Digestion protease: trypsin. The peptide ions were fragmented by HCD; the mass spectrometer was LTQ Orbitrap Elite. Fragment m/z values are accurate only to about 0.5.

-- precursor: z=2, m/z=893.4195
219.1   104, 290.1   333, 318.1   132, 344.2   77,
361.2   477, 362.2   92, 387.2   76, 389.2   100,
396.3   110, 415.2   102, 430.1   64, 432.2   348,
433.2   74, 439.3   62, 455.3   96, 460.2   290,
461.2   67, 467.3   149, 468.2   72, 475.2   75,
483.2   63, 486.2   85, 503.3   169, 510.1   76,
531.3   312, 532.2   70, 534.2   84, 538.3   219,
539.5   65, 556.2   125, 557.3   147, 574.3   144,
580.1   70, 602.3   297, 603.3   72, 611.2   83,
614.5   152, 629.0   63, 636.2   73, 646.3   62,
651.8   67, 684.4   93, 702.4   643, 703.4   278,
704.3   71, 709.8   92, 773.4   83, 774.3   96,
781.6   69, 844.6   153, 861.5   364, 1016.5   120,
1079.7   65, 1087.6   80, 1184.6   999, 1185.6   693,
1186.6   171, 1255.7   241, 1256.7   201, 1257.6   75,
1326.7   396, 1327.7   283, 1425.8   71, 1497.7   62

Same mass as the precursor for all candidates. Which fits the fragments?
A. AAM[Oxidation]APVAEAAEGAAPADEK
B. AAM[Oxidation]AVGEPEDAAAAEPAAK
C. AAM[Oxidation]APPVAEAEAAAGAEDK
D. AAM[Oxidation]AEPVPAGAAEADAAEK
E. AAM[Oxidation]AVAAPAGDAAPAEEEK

Candidate E.

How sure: 0.99
Peak assignments: 534.2 [y4], 702.4 [y6], 773.4 [y7], 844.6 [y8], 1016.5 [y10], 1087.6 [y11], 1184.6 [y12], 1255.7 [y13], 1326.7 [y14], 1425.8 [y15], 290.1 [b3], 361.2 [b4], 460.2 [b5], 531.3 [b6], 602.3 [b7], 387.2 [y3-H2O], 684.4 [y6-H2O], 344.2 [b4-NH3], 432.2 [a5], 503.3 [a6], 574.3 [a7], 362.2 [b4 iso1], 461.2 [b5 iso1], 532.2 [b6 iso1], 603.3 [b7 iso1], 703.4 [y6 iso1], 1185.6 [y12 iso1], 1256.7 [y13 iso1], 1327.7 [y14 iso1]